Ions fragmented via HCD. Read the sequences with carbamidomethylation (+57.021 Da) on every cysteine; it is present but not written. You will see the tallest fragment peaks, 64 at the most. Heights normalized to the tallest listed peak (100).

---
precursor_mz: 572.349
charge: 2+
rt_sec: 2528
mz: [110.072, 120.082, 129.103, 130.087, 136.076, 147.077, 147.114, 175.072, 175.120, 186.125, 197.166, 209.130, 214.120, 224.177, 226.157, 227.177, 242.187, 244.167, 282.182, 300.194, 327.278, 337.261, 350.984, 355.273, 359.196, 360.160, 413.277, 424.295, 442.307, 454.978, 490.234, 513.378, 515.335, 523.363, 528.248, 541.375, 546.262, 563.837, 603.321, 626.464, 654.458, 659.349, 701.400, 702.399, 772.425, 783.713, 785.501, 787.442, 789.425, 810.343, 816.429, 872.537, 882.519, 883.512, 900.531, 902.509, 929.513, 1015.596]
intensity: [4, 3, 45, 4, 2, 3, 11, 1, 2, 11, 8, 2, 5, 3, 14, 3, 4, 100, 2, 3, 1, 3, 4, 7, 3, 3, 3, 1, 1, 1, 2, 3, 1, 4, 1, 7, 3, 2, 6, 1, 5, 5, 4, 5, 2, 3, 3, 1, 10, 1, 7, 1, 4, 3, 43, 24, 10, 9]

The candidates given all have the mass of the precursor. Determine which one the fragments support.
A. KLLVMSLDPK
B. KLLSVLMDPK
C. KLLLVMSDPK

B (KLLSVLMDPK). Number of matched b and y ions: 10 for A, 15 for B and 10 for C.

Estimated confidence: 99%
Peak identities:
y2: 244.167
y1-H2O: 129.103
b8: 900.531
y8: 902.509
y2-H2O: 226.157
y1: 147.114
y7: 789.425
y9: 1015.596
b3: 355.273
b5: 541.375
y5: 603.321
b6: 654.458
b2: 242.187
b8-H2O: 882.519
y1-NH3: 130.087
b5-H2O: 523.363
int(LLSV): 413.277
a5: 513.378
b7: 785.501
y3: 359.196
int(LL): 227.177
int(LMD): 360.160
b3-H2O: 337.261
b2-H2O: 224.177
int(LSV): 300.194
parent-NH3(2+): 563.837
int(LSV-H2O): 282.182
y4: 490.234
a8: 872.537
a6: 626.464
b4: 442.307
b4-H2O: 424.295
a3: 327.278